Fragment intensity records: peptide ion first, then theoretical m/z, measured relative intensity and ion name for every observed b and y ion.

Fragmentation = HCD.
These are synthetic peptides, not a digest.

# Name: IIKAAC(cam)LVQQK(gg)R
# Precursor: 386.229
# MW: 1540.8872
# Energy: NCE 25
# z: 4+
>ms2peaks
* 673.3740 -> 10000 [y4]
* 657.3752 -> 9800 [b6]
* 545.3154 -> 7900 [y3]
* 658.3668 -> 5498 [y10²⁺]
* 175.1190 -> 4099 [y1]
* 417.2568 -> 3999 [y2]
* 770.4593 -> 3201 [b7]
* 329.1913 -> 2700 [b6²⁺]
* 386.7249 -> 2500 [y5²⁺]
* 385.7333 -> 2400 [b7²⁺]
* 772.4424 -> 2400 [y5]
* 594.3193 -> 1899 [y9²⁺]
* 227.1754 -> 1801 [b2]
* 523.2822 -> 1000 [y7²⁺]
* 443.2669 -> 800 [y6²⁺]
* 337.1906 -> 700 [y4²⁺]
* 885.5265 -> 700 [y6]

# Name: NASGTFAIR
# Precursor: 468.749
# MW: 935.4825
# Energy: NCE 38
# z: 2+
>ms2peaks
* 751.4097 -> 10000 [y7]
* 664.3777 -> 5400 [y6]
* 175.1190 -> 4099 [y1]
* 506.3085 -> 3201 [y4]
* 186.0873 -> 2900 [b2]
* 359.2401 -> 2700 [y3]
* 607.3562 -> 1500 [y5]
* 822.4468 -> 1200 [y8]
* 288.2030 -> 1100 [y2]
* 273.1194 -> 200 [b3]

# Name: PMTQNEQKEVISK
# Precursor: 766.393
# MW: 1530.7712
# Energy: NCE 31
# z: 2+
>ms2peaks
* 234.1448 -> 10000 [y2]
* 652.3463 -> 6001 [y11²⁺]
* 717.8665 -> 4399 [y12²⁺]
* 229.1005 -> 4299 [b2]
* 1185.5569 -> 4099 [b10]
* 347.2289 -> 3999 [y3]
* 1303.6852 -> 3999 [y11]
* 1074.5790 -> 3101 [y9]
* 147.1128 -> 2500 [y1]
* 330.1482 -> 2500 [b3]
* 1298.6409 -> 2500 [b11]
* 446.2973 -> 2400 [y4]
* 593.2820 -> 2400 [b10²⁺]
* 543.7479 -> 2100 [b9²⁺]
* 957.4459 -> 2000 [b8]
* 1086.4884 -> 1899 [b9]
* 829.3509 -> 1801 [b7]
* 701.2923 -> 1600 [b6]
* 575.3399 -> 1500 [y5]
* 1202.6376 -> 1400 [y10]
* 703.4349 -> 900 [y6]
* 960.5360 -> 900 [y8]
* 458.2068 -> 700 [b4]
* 831.4935 -> 600 [y7]

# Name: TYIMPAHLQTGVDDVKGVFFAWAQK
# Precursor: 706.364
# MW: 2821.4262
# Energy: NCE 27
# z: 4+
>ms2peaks
* 772.0708 -> 10000 [y21³⁺]
* 853.4457 -> 7847 [y23³⁺]
* 815.7510 -> 6582 [y22³⁺]
* 265.1183 -> 6455 [b2]
* 378.2024 -> 1646 [b3]
* 640.8611 -> 1393 [y11²⁺]
* 1053.5516 -> 1266 [y9]
* 1157.6025 -> 1266 [y21²⁺]
* 716.0408 -> 886 [y19³⁺]
* 897.4617 -> 886 [y7]
* 1005.0282 -> 759 [y18²⁺]
* 591.3269 -> 633 [y10²⁺]
* 750.3933 -> 506 [y6]
* 884.4568 -> 506 [y16²⁺]
* 907.8001 -> 506 [y24³⁺]
* 948.4861 -> 506 [y17²⁺]
* 1073.5576 -> 506 [y19²⁺]
* 147.1128 -> 380 [y1]
* 698.3746 -> 380 [y12²⁺]
* 833.9330 -> 380 [y15²⁺]
* 275.1714 -> 253 [y2]
* 346.2085 -> 253 [y3]
* 532.2878 -> 253 [y4]
* 603.3250 -> 253 [y5]
* 739.7199 -> 253 [y20³⁺]
* 755.8881 -> 253 [y13²⁺]
* 805.4223 -> 253 [y14²⁺]
* 1055.5343 -> 253 [b9]
* 1181.6466 -> 253 [y10]
* 509.2428 -> 127 [b4]
* 996.5302 -> 127 [y8]

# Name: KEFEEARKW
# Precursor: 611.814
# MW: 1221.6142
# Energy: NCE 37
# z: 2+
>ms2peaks
* 965.4839 -> 10000 [y7]
* 1094.5265 -> 7100 [y8]
* 818.4155 -> 3601 [y6]
* 560.3303 -> 2900 [y4]
* 689.3729 -> 2300 [y5]
* 890.4366 -> 1300 [b7]
* 258.1448 -> 700 [b2]
* 333.1921 -> 600 [y2]
* 483.2456 -> 500 [y7²⁺]
* 509.7694 -> 500 [b8²⁺]
* 205.0972 -> 300 [y1]
* 489.2932 -> 300 [y3]

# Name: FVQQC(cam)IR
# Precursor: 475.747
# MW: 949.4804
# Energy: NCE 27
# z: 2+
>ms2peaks
* 704.3508 -> 10000 [y5]
* 576.2922 -> 3301 [y4]
* 247.1441 -> 2200 [b2]
* 352.6790 -> 1400 [y5²⁺]
* 448.2337 -> 1400 [y3]
* 175.1190 -> 1100 [y1]
* 803.4193 -> 800 [y6]
* 402.2133 -> 600 [y6²⁺]
* 288.2030 -> 500 [y2]
* 375.2027 -> 500 [b3]

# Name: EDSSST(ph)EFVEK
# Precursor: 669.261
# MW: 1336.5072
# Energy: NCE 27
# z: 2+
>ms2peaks
* 1093.4449 -> 10000 [y9]
* 919.3809 -> 8301 [y7]
* 276.1554 -> 7598 [y2]
* 522.2922 -> 7598 [y4]
* 375.2238 -> 7100 [y3]
* 147.1128 -> 6499 [y1]
* 245.0768 -> 6401 [b2]
* 1006.4129 -> 5698 [y8]
* 547.2261 -> 3999 [y9²⁺]
* 832.3488 -> 3999 [y6]
* 503.7101 -> 3101 [y8²⁺]
* 332.1089 -> 1300 [b3]

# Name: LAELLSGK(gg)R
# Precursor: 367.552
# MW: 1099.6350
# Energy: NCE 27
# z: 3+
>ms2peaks
* 561.3104 -> 10000 [y4]
* 314.1711 -> 4600 [b3]
* 674.3944 -> 4199 [y5]
* 474.2783 -> 3401 [y3]
* 185.1284 -> 2700 [b2]
* 427.2551 -> 1400 [b4]
* 787.4785 -> 1300 [y6]
* 417.2568 -> 1200 [y2]
* 175.1190 -> 800 [y1]
* 281.1588 -> 500 [y4²⁺]
* 337.7008 -> 500 [y5²⁺]
* 209.1321 -> 300 [y2²⁺]
* 394.2429 -> 300 [y6²⁺]
* 540.3392 -> 200 [b5]

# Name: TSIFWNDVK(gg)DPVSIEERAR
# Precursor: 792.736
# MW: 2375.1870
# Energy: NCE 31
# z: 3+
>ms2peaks
* 964.4847 -> 10000 [y15²⁺]
* 871.4450 -> 8701 [y14²⁺]
* 1038.0189 -> 8398 [y16²⁺]
* 528.7935 -> 5698 [y9²⁺]
* 756.9101 -> 3799 [y12²⁺]
* 814.4235 -> 3201 [y13²⁺]
* 1056.5796 -> 3101 [y9]
* 189.0870 -> 1700 [b2]
* 302.1711 -> 1700 [b3]
* 707.3759 -> 1600 [y11²⁺]
* 1094.5609 -> 1300 [y17²⁺]
* 586.3069 -> 800 [y10²⁺]
* 449.2395 -> 700 [b4]
* 175.1190 -> 400 [y1]
* 531.2997 -> 400 [y4]
* 1138.0769 -> 400 [y18²⁺]
* 430.7329 -> 300 [y7²⁺]
* 635.3188 -> 300 [b5]
* 402.2572 -> 200 [y3]
* 860.4584 -> 200 [y7]
* 1171.6066 -> 200 [y10]
* 266.1535 -> 100 [y4²⁺]

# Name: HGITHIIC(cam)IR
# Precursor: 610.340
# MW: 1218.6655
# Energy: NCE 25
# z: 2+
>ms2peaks
* 541.8106 -> 10000 [y9²⁺]
* 912.5084 -> 7900 [y7]
* 308.1717 -> 5298 [b3]
* 195.0876 -> 5000 [b2]
* 811.4607 -> 4399 [y6]
* 1025.5924 -> 3401 [y8]
* 1082.6139 -> 3301 [y9]
* 561.3177 -> 3101 [y4]
* 674.4018 -> 3101 [y5]
* 175.1190 -> 1899 [y1]
* 409.2194 -> 1899 [b4]
* 659.3624 -> 1700 [b6]
* 546.2783 -> 1500 [b5]
* 513.2999 -> 1300 [y8²⁺]
* 448.2337 -> 1100 [y3]
* 772.4464 -> 1100 [b7]
* 456.7578 -> 800 [y7²⁺]
* 1045.5612 -> 600 [b9]
* 288.2030 -> 400 [y2]
* 406.2340 -> 300 [y6²⁺]
* 466.7422 -> 300 [b8²⁺]
* 932.4771 -> 200 [b8]